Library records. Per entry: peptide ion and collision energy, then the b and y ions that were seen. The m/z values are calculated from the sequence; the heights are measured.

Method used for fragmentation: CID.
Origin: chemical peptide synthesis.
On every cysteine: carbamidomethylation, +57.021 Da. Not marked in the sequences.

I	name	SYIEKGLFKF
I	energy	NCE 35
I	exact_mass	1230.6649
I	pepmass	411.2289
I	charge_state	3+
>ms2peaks
- 251.103 = 10 = b2
- 434.750 = 5 = y7++
- 441.250 = 2 = y3
- 491.292 = 100 = y8++
- 572.824 = 2 = y9++
//

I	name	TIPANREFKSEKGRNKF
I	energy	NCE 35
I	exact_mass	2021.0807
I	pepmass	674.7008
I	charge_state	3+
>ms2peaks
- 483.262 = 3 = y8++
- 621.347 = 9 = y5
- 637.330 = 1 = b11++
- 701.378 = 2 = b12++
- 749.442 = 2 = y6
- 782.416 = 2 = b7
- 855.955 = 2 = y14++
- 878.484 = 1 = y7
- 904.482 = 100 = y15++
- 929.484 = 1 = b8
- 965.516 = 2 = y8
- 1057.579 = 1 = b9
//

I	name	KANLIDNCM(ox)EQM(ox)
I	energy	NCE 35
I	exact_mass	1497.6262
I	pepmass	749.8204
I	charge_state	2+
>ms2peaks
- 294.112 = 9 = y2
- 314.182 = 4 = b3
- 423.154 = 4 = y3
- 427.266 = 14 = b4
- 538.747 = 2 = b9++
- 540.350 = 99 = b5
- 570.190 = 12 = y4
- 603.268 = 7 = b10++
- 655.377 = 44 = b6
- 667.297 = 30 = b11++
- 730.220 = 21 = y5
- 769.420 = 16 = b7
- 844.263 = 35 = y6
- 929.451 = 14 = b8
- 959.290 = 100 = y7
- 1072.374 = 23 = y8
- 1076.486 = 23 = b9
- 1185.458 = 9 = y9
- 1205.529 = 36 = b10
- 1299.501 = 9 = y10
- 1333.588 = 41 = b11
//

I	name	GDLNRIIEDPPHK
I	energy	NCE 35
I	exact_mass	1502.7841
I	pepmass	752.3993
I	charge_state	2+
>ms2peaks
- 284.172 = 3 = y2
- 381.224 = 2 = y3
- 478.277 = 63 = y4
- 593.304 = 2 = y5
- 666.375 = 7 = y11++
- 679.347 = 2 = b12++
- 723.889 = 2 = y12++
- 911.495 = 5 = b8
- 1026.521 = 100 = b9
//

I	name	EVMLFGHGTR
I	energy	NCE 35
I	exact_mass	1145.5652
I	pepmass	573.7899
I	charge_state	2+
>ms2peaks
- 175.119 = 2 = y1
- 229.118 = 14 = b2
- 264.138 = 2 = y5++
- 276.167 = 10 = y2
- 333.188 = 20 = y3
- 337.672 = 8 = y6++
- 360.159 = 20 = b3
- 394.214 = 11 = y7++
- 459.734 = 77 = y8++
- 470.247 = 18 = y4
- 473.243 = 8 = b4
- 486.734 = 11 = b9++
- 509.269 = 10 = y9++
- 527.268 = 77 = y5
- 620.311 = 7 = b5
- 674.337 = 100 = y6
- 677.333 = 3 = b6
- 787.421 = 42 = y7
- 814.392 = 10 = b7
- 871.413 = 2 = b8
- 918.461 = 32 = y8
- 972.461 = 4 = b9
//

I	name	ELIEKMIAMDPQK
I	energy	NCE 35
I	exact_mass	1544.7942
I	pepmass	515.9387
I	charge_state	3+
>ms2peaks
- 243.134 = 5 = b2
- 309.649 = 24 = y5++
- 345.168 = 54 = y6++
- 372.224 = 18 = y3
- 401.710 = 12 = y7++
- 429.244 = 4 = b7++
- 464.762 = 6 = b8++
- 467.230 = 12 = y8++
- 485.261 = 3 = b4
- 487.251 = 31 = y4
- 530.282 = 2 = b9++
- 531.278 = 23 = y9++
- 587.796 = 6 = b10++
- 595.799 = 32 = y10++
- 618.292 = 53 = y5
- 636.322 = 1 = b11++
- 652.341 = 30 = y11++
- 689.329 = 100 = y6
- 700.352 = 1 = b12++
- 708.883 = 3 = y12++
- 744.396 = 3 = b6
- 802.413 = 11 = y7
- 857.480 = 2 = b7
- 928.517 = 1 = b8
//

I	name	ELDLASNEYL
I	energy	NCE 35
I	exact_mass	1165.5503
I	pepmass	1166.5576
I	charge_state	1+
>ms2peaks
- 424.208 = 1 = y3
- 538.251 = 1 = y4
- 542.282 = 7 = b5
- 625.283 = 10 = y5
- 629.314 = 6 = b6
- 696.320 = 12 = y6
- 743.357 = 6 = b7
- 809.404 = 8 = y7
- 872.400 = 54 = b8
- 924.431 = 8 = y8
- 1035.463 = 100 = b9
- 1037.515 = 2 = y9
//

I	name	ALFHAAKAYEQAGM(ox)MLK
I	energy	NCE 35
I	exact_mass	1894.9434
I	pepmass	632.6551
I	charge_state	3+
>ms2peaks
- 185.128 = 1 = b2
- 235.132 = 2 = b4++
- 260.197 = 3 = y2
- 332.197 = 2 = b3
- 333.669 = 1 = y6++
- 391.237 = 3 = y3
- 397.699 = 1 = y7++
- 405.735 = 2 = b8++
- 462.220 = 4 = y8++
- 469.256 = 17 = b4
- 487.266 = 5 = b9++
- 538.273 = 4 = y4
- 540.293 = 11 = b5
- 543.752 = 7 = y9++
- 551.788 = 10 = b10++
- 579.270 = 1 = y10++
- 595.294 = 17 = y5
- 611.330 = 100 = b6
- 615.817 = 23 = b11++
- 643.318 = 2 = y11++
- 651.336 = 3 = b12++
- 666.331 = 14 = y6
- 678.836 = 17 = y12++
- 679.846 = 4 = b13++
- 714.355 = 46 = y13++
- 739.425 = 12 = b7
- 753.364 = 7 = b14++
- 782.884 = 32 = y14++
- 794.390 = 10 = y7
- 810.462 = 11 = b8
- 818.884 = 15 = b15++
- 856.418 = 25 = y15++
- 875.426 = 12 = b16++
- 923.432 = 13 = y8
- 973.525 = 2 = b9
- 1086.496 = 3 = y9
- 1102.568 = 2 = b10
- 1157.533 = 2 = y10
//

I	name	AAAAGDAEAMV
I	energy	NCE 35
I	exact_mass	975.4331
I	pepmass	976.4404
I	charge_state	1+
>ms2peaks
- 457.204 = 3 = b6
- 528.241 = 4 = b7
- 657.284 = 19 = b8
- 692.292 = 2 = y7
- 728.321 = 44 = b9
- 763.329 = 6 = y8
- 834.366 = 6 = y9
- 859.361 = 100 = b10
//

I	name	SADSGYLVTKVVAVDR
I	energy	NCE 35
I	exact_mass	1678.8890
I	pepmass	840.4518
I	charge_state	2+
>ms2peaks
- 274.103 = 1 = b3
- 290.146 = 4 = y2
- 361.135 = 2 = b4
- 389.214 = 4 = y3
- 418.157 = 3 = b5
- 444.269 = 1 = y8++
- 460.251 = 16 = y4
- 493.803 = 3 = y9++
- 550.345 = 9 = y10++
- 559.320 = 27 = y5
- 561.295 = 2 = b11++
- 581.220 = 8 = b6
- 610.830 = 1 = b12++
- 631.877 = 7 = y11++
- 646.348 = 3 = b13++
- 658.388 = 43 = y6
- 660.388 = 13 = y12++
- 694.304 = 20 = b7
- 695.882 = 5 = b14++
- 703.904 = 100 = y13++
- 753.396 = 5 = b15++
- 761.417 = 29 = y14++
- 786.483 = 41 = y7
- 793.373 = 12 = b8
- 796.936 = 7 = y15++
- 887.531 = 88 = y8
- 894.420 = 5 = b9
- 986.599 = 65 = y9
- 1022.515 = 3 = b10
- 1099.683 = 45 = y10
- 1121.584 = 15 = b11
- 1220.652 = 11 = b12
- 1262.747 = 8 = y11
- 1291.689 = 4 = b13
- 1319.768 = 7 = y12
- 1390.758 = 4 = b14
- 1406.800 = 2 = y13
- 1505.785 = 16 = b15
//

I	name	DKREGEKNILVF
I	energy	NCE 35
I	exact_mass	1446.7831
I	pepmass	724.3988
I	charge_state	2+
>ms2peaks
- 479.241 = 1 = b8++
- 529.273 = 2 = b4
- 535.783 = 12 = b9++
- 586.294 = 3 = b5
- 592.325 = 35 = b10++
- 602.838 = 2 = y10++
- 641.859 = 100 = b11++
- 666.885 = 24 = y11++
- 715.337 = 9 = b6
- 843.432 = 4 = b7
- 957.475 = 2 = b8
- 1070.559 = 6 = b9
- 1183.643 = 2 = b10
//